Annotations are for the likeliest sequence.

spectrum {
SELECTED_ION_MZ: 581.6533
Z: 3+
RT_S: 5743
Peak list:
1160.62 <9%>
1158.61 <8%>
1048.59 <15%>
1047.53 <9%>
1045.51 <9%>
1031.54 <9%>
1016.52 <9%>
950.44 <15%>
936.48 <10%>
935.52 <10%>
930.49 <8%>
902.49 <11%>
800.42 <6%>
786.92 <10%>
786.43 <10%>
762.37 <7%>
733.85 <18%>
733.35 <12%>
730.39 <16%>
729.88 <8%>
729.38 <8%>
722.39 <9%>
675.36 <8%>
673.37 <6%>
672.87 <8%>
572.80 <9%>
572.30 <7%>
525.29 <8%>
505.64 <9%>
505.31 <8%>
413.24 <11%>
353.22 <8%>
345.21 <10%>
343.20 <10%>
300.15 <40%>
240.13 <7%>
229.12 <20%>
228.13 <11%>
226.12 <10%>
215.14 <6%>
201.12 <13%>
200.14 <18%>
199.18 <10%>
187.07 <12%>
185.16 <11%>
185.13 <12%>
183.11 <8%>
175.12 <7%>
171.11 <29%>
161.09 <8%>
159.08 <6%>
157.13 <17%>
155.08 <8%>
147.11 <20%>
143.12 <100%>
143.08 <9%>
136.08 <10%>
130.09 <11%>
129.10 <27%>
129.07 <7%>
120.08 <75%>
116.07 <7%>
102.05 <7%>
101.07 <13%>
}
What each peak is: y1 (147.11), y6 (675.36), y10 (1047.53), y11 (1160.62), y13^2 (672.87), y14^2 (730.39), y15^2 (786.92), b2 (171.11), y1-18 (129.10), y1-17 (130.09), y2-17^2 (116.07), y3-18 (343.20), a2 (143.12), internal IDA (300.15), internal IIDA (413.24)
Interpretation: GIIDAILDGSIDKAP(ox)TK - 30%
Measured neutral mass: 1741.938 Da

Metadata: Proteolysis was carried out with trypsin. Fragment spectra were generated by HCD and measured on Orbitrap Exploris 480.